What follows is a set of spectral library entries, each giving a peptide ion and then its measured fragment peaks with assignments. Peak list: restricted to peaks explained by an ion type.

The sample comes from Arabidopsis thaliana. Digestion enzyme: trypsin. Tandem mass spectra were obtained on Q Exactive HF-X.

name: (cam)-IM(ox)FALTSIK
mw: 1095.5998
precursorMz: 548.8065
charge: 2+
productMz: [120.081, 129.102, 130.086, 143.118, 147.113, 171.114, 173.129, 197.129, 201.124, 215.139, 219.113, 242.186, 260.195, 295.111, 318.147, 347.228, 448.277, 465.214, 516.805, 536.256, 561.362, 632.398, 779.468, 862.505, 926.500]
rel_int: [17, 14, 10, 100, 17, 3, 3, 3, 3, 3, 3, 10, 5, 2, 7, 7, 9, 3, 2, 5, 7, 8, 21, 12, 8]
assignment: ["immonium F", "y1-H2O", "y1-NH3", "a1", "y1", "b1", "SI-CO internal", "LT-H2O internal", "SI internal", "LT internal", "FA internal", "y2-H2O", "y2", "M(ox)F internal", "b2", "y3", "y4", "b3", "prec-CH4SO 2+", "b4", "y5", "y6", "y7", "y8-CH4SO", "y8"]
How sure: 0.90